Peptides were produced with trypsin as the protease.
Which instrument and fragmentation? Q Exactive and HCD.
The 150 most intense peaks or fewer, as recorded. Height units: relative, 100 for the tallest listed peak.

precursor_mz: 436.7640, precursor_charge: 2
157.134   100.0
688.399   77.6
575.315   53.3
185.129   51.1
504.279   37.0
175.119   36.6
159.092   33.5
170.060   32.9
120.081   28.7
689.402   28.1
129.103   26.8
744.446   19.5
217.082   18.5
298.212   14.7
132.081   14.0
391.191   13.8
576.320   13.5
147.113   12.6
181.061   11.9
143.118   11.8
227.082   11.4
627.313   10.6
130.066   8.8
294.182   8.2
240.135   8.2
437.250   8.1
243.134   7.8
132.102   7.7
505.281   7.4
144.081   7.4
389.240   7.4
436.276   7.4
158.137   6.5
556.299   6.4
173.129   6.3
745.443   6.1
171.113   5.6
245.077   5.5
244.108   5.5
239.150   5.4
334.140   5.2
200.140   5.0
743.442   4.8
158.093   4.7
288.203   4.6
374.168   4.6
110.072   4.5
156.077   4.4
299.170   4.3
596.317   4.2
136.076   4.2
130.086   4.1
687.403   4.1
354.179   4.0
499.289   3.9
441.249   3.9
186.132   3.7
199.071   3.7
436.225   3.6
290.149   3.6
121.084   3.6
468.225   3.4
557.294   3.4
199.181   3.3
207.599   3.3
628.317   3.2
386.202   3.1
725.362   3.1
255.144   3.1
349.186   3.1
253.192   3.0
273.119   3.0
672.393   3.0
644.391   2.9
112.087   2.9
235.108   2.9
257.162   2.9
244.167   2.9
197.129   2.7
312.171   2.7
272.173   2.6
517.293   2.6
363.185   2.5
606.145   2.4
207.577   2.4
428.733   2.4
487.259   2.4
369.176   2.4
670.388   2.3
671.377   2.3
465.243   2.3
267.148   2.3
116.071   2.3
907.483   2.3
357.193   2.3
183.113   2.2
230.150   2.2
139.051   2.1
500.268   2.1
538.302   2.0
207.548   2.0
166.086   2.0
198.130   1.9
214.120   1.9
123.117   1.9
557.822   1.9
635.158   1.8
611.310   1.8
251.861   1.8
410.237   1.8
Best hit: AILALTDR
Chance of being right: 99%
Could also be: none
Mods: none
Chemical formula: C38H69N11O12
Monoisotopic mass: 871.5127 Da
Mass error: +0.8 ppm
Matched intensity: 49%
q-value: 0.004
Protein: cysteine--tRNA ligase (BJF96_g6768, A0A2J8CUM2)
Position in protein: 666-673
Organism: Verticillium dahliae
Measured neutral mass: 871.513 Da
Assigned peaks: 157.134 is a2, 688.399 is y6, 575.315 is y5, 185.129 is b2, 504.279 is y4, 175.119 is y1, 689.402 is y6 M+1, 217.082 is internal-TD, 298.212 is b3, 391.191 is y3, 576.320 is y5 M+1, 505.281 is y4 M+1, 158.137 is a2 M+1, 158.093 is y1-NH3, 374.168 is y3-NH3, 186.132 is b2 M+1, 199.071 is internal-TD-H2O, 290.149 is y2, 273.119 is y2-NH3, 112.087 is imm. R-NH3, 670.388 is y6-H2O, 671.377 is y6-NH3